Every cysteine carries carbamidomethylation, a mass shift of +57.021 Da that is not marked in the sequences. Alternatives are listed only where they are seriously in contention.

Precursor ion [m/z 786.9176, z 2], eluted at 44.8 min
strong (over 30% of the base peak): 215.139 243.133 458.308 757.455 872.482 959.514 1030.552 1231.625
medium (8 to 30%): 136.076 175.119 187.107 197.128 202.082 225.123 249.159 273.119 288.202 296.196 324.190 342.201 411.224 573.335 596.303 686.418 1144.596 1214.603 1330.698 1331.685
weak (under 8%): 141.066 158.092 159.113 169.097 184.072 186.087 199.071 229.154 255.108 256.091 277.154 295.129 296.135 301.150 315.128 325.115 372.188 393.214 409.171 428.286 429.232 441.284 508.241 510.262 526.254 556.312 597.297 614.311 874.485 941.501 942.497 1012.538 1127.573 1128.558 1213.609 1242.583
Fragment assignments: b2 (243.13); a2 (215.14); y8 (959.51); y11 (1231.63); y6 (757.46); y9 (1030.55); y3 (458.31); y7 (872.48); y10 (1144.60); y4 (573.34); y1 (175.12); y5 (686.42); b2-H2O (225.12); internal SN (202.08); b3-H2O (324.19); y12 (1330.70); y11-NH3 (1214.60); b6-H2O (596.30); y2 (288.20); b3 (342.20); internal VS (187.11); internal SNA (273.12); b4-H2O (411.22); internal VSN (301.15); y10-NH3 (1127.57); y1-NH3 (158.09); internal VS-CO (159.11); internal NA (186.09); y11-H2O (1213.61); b6 (614.31); y9-H2O (1012.54); internal VS-H2O (169.10); internal VSNA (372.19); internal SNA-H2O (255.11); internal SN-H2O (184.07); y8-H2O isotope (942.50); y8-H2O (941.50); y4-NH3 (556.31); b4 (429.23); y3-NH3 (441.28); b5-NH3 (526.25)
Peptide call: ELVSNASDALDK[Acetyl]IR
Probability: 90%
Could also be: n/a
Theoretical neutral mass: 1571.8155 Da; Precursor mass error: +3.3 ppm; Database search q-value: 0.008; Neutral mass: 1571.821 Da

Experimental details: Proteolytic enzyme: trypsin. The fragmentation method was HCD, and the measurements were made on Q Exactive.